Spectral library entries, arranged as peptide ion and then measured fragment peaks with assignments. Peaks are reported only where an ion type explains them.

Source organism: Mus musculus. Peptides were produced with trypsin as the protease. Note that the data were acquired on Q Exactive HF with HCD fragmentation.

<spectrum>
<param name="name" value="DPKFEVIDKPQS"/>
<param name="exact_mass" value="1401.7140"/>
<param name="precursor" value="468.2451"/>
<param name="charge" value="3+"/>
<m_z>120.081 185.091 216.097 234.108 309.150 313.150 314.133 323.171 331.161 341.180 373.223 376.188 405.214 459.256 470.237 488.250 502.265 504.278 574.282 601.333 617.289 687.363 716.360</m_z>
<intensity>4912 618 591 768 605 803 3518 933 10000 995 583 598 529 1132 726 730 2012 872 4141 819 2356 1670 3064</intensity>
<annotation>"immonium F" "a2" "y2-H2O" "y2" "b5^2" "y3-H2O" "y3-NH3" "b3-H2O" "y3" "b3" "PKF internal" "FEV internal" "KFE internal" "y4" "b4-H2O" "b4" "PKFE internal" "KFEV internal" "y5" "PKFEV internal" "b5" "y6" "b6"</annotation>
</spectrum>
Assignment confidence: 99%

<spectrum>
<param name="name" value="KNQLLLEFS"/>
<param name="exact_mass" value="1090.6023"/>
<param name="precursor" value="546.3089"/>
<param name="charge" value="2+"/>
<m_z>120.081 199.181 215.138 226.118 227.175 235.106 242.150 243.108 243.135 249.123 253.118 259.107 277.118 354.177 356.192 371.203 456.289 467.261 484.287 569.377 580.345 597.373 693.429 710.458 821.490 822.474 839.495</m_z>
<intensity>10000 399 516 222 293 572 201 431 611 539 2059 202 186 452 291 262 200 274 468 193 353 1062 251 662 176 320 666</intensity>
<annotation>"immonium F" "LL-CO internal" "LE-CO internal" "b2-NH3" "LL internal" "y2-H2O" "QL internal" "NQ internal" "LE internal" "EF-CO internal" "y2" "EF-H2O internal" "EF internal" "b3-NH3" "NQL internal" "b3" "a4" "b4-NH3" "b4" "a5" "b5-NH3" "b5" "b6-NH3" "b6" "b7-H2O" "b7-NH3" "b7"</annotation>
</spectrum>
Assignment confidence: 99%

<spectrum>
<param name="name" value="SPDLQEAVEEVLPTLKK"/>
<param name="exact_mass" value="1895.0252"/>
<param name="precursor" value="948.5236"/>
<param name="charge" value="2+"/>
<m_z>129.102 130.086 147.113 157.097 185.092 275.207 282.109 300.119 300.155 326.171 385.204 413.196 440.289 541.259 586.393 699.472 1056.633 1155.693 1226.732 1355.782</m_z>
<intensity>9233 2512 3191 3513 2356 1700 1570 9722 3669 2313 3167 2568 2253 2140 10000 2240 2932 1843 2126 2015</intensity>
<annotation>"y1-H2O" "y1-NH3" "y1" "a2" "b2" "y2" "b3-H2O" "b3" "EAV internal" "PDL internal" "a4" "b4" "PTLK internal" "b5" "y5" "y6" "y9" "y10" "y11" "y12"</annotation>
</spectrum>
Assignment confidence: 99%

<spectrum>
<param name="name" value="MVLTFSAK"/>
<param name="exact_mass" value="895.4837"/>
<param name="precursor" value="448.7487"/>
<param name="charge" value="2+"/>
<m_z>120.081 129.102 130.086 147.113 200.139 201.124 203.121 218.150 231.116 305.182 344.197 452.251 553.297 666.382 765.450</m_z>
<intensity>6753 4612 1675 2233 750 1270 10000 959 1984 2208 542 1472 1674 3882 995</intensity>
<annotation>"immonium F" "y1-H2O" "y1-NH3" "y1" "y2-H2O" "y2-NH3" "a2" "y2" "b2" "y3" "b3" "y4" "y5" "y6" "y7"</annotation>
</spectrum>
Assignment confidence: 99%

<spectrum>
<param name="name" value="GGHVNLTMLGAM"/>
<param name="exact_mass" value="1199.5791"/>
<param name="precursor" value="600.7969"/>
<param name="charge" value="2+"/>
<m_z>150.058 221.095 242.150 252.109 278.117 351.176 396.695 465.222 578.306 661.340 679.359 792.381 810.392 980.501</m_z>
<intensity>10000 2759 985 1775 751 1097 645 696 1215 1565 1211 1128 2415 1227</intensity>
<annotation>"y1" "y2" "LGA internal" "b3" "y3" "b4" "b8-H2O^2" "b5" "b6" "b7-H2O" "b7" "b8-H2O" "b8" "b10"</annotation>
</spectrum>
Assignment confidence: 99%

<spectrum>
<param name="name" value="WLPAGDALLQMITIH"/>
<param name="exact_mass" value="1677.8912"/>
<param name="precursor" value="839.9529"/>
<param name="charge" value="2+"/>
<m_z>156.077 159.092 226.119 244.093 269.161 272.176 282.181 300.169 341.147 357.176 370.207 412.184 483.294 525.269 569.313 614.328 690.373 725.368 742.392 855.473 968.550 1211.658</m_z>
<intensity>10000 1786 2245 1631 1806 7641 1516 1837 5391 996 3433 2245 890 2202 989 1424 1290 1052 1178 2203 1087 1083</intensity>
<annotation>"y1" "immonium W" "PAG internal" "AGD internal" "y2" "a2" "LPA internal" "b2" "PAGD internal" "GDAL internal" "y3" "PAGDA internal" "y4" "PAGDAL internal" "y10-NH3^2" "y5" "y13^2" "y6-NH3" "y6" "y7" "y8" "y11"</annotation>
</spectrum>
Assignment confidence: 99%